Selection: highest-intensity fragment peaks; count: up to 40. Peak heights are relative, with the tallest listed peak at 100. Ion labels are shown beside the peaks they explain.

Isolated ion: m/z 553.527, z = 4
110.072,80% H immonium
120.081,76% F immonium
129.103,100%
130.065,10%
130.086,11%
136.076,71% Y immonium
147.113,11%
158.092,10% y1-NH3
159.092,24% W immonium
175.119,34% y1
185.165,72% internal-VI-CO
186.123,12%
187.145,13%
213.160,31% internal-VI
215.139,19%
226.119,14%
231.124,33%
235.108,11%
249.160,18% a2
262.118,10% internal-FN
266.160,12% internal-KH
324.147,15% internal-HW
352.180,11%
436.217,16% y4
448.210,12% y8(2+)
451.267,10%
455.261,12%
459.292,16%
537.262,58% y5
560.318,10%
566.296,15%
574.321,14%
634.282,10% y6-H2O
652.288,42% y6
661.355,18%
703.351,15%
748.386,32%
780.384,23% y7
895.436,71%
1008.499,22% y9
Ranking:
1) IYKHWDFNVIDKDTSSSR 0.90
Monoisotopic mass: 2210.0756 Da
Explained intensity: 58%
Backbone bonds with an ion: 7 of 17
Source protein: Phospholipase B-like 1 (PLBD1, Q6P4A8)
Protein's organism: Homo sapiens
Neutral mass: 2210.079 Da

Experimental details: Sample: Homo sapiens. Sample details: material: peripheral blood mononuclear cells; treatment: inflammatory stimulation; extract: cytoplasmic protein fraction; method: Q Exactive, shotgun LC-MS/MS. Cleaved with trypsin. Peptide fragmentation: HCD.